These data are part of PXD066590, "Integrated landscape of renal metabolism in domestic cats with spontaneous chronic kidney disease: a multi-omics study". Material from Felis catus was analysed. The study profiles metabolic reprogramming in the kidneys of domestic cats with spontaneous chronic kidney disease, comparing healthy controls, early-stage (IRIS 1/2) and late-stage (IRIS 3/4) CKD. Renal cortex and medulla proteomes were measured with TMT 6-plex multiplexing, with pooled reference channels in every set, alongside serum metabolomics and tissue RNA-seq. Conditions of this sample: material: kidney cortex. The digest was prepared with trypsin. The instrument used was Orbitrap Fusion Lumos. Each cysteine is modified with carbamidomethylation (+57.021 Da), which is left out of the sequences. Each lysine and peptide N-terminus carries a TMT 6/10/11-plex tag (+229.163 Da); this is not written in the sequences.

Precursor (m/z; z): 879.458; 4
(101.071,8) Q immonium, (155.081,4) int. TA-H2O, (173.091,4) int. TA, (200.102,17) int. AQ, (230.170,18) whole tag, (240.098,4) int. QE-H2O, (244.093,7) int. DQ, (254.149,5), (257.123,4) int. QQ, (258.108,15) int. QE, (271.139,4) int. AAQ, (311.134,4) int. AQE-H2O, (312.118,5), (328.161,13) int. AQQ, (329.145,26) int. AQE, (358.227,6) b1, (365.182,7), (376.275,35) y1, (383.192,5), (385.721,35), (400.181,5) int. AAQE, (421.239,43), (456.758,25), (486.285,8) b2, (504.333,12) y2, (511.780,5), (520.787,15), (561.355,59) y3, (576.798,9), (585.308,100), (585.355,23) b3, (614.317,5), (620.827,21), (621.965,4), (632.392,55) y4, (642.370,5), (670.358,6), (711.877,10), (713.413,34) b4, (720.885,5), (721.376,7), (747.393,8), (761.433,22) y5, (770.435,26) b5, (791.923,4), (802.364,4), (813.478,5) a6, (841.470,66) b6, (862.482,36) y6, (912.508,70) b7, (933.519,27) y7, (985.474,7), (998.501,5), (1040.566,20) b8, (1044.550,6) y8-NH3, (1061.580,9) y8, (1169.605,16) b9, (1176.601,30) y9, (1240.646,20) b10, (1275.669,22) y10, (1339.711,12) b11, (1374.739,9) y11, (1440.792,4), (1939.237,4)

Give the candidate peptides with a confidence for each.
1. QQVQGAAQEAVTAAGSSAQQVVDQATEAGQK (99%)

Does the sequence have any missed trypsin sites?
None.

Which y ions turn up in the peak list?
y1, y2, y3, y4, y5, y6, y7, y8, y9, y10 and y11.

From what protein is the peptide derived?
Adipogenesis regulatory factor (ADIRF, A0ABI7WPW1), residues 11 to 41.

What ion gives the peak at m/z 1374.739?
Assignment for m/z 1374.739: y11, i.e. the last 11 residues (VVDQATEAGQK), charge 1+.